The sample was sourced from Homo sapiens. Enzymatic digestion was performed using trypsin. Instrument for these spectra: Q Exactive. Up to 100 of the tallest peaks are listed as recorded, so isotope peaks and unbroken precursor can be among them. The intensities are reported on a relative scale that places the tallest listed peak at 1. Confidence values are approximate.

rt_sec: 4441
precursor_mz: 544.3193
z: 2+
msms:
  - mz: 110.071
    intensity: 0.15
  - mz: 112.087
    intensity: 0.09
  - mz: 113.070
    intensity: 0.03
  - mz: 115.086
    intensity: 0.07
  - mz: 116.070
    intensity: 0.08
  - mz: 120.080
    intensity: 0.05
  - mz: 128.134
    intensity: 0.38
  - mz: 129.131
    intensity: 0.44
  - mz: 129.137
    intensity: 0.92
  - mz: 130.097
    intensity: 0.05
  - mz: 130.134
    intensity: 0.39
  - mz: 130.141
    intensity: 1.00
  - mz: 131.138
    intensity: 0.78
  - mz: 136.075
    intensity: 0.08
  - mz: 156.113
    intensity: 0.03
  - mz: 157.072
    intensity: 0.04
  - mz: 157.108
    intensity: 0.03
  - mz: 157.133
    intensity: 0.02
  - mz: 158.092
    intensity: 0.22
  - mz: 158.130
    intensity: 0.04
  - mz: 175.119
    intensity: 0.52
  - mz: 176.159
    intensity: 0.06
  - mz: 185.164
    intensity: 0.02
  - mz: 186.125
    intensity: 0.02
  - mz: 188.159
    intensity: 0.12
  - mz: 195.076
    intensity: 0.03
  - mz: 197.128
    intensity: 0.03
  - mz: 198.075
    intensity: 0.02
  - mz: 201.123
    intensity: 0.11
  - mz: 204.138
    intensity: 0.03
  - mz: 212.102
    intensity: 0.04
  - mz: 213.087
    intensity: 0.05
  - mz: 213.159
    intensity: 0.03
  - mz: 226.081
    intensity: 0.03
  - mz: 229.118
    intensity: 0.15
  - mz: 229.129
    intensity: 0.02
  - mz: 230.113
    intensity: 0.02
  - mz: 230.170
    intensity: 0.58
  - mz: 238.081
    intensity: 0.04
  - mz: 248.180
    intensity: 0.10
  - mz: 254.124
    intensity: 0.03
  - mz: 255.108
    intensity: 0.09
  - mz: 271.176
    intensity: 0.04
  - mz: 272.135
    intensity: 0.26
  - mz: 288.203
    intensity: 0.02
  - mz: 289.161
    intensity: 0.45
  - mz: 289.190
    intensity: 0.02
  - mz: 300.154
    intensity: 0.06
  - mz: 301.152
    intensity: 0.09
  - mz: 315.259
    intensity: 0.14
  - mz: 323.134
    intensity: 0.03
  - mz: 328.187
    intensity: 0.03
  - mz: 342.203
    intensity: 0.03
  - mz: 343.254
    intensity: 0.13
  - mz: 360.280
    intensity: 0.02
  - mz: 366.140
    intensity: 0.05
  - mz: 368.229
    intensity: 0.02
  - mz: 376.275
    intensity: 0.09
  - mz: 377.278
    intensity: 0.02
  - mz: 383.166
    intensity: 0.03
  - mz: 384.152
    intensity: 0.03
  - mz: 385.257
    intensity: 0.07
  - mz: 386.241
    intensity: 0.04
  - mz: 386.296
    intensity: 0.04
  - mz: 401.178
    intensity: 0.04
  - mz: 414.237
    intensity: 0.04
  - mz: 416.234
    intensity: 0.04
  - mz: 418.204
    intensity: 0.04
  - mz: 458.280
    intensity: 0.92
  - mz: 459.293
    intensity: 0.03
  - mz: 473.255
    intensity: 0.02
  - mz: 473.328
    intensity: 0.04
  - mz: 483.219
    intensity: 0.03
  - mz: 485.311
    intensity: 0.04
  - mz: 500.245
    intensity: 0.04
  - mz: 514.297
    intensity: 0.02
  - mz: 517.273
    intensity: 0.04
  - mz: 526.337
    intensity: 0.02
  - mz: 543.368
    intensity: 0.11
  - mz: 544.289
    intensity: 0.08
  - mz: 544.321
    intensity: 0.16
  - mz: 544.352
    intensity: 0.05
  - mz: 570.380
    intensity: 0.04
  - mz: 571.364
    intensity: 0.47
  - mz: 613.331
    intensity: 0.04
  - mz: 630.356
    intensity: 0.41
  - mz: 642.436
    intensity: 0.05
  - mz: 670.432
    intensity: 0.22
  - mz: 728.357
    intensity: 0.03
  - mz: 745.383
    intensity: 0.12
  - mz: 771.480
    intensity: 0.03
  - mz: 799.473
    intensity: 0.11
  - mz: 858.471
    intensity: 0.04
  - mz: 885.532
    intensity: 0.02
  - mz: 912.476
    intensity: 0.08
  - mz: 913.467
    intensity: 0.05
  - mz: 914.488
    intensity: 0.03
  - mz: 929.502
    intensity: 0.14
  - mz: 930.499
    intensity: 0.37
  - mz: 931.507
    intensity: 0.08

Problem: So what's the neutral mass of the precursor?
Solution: 1086.624 Da, calculated as (m/z − 1.00728) × 2.

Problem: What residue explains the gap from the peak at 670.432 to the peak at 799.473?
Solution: The gap equals 129.041 and corresponds to glutamate (E), which has a residue mass of 129.043.

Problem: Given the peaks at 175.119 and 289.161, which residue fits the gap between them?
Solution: The peaks are 114.042 apart, matching asparagine (N) with residue mass 114.043.

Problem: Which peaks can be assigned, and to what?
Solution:
175.12  y1 +R
289.16  y2 +N
418.20  y3 +E
517.27  y4 +V
630.36  y5 +I
745.38  y6 +D
343.25  b1 +[TMT6plex]-I
458.28  b2 +D
571.36  b3 +I
670.43  b4 +V
799.47  b5 +E
157.11  y1-H2O
158.09  y1-NH3
272.14  y2-NH3
401.18  y3-NH3
500.25  y4-NH3
613.33  y5-NH3
728.36  y6-NH3
315.26  a1
642.44  a4
771.48  a5
544.32  precursor++
185.16  int. IV-CO
201.12  int. DI-CO
213.16  int. IV
229.12  int. DI
328.19  int. DIV
342.20  int. IVE
112.09  R-NH3 immonium
230.17  tag ion
128.13  reporter ion
129.13  reporter ion
129.14  reporter ion
130.13  reporter ion
130.14  reporter ion
131.14  reporter ion

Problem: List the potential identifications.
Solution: [TMT6plex]-IDIVENR
Estimated confidence: near certain, 99%

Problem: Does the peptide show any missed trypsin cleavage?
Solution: Missed sites: 0.

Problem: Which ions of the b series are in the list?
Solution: b1, b2, b3, b4 and b5.

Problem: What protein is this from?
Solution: Argininosuccinate synthase (ASS1, P00966), residues 266 to 272.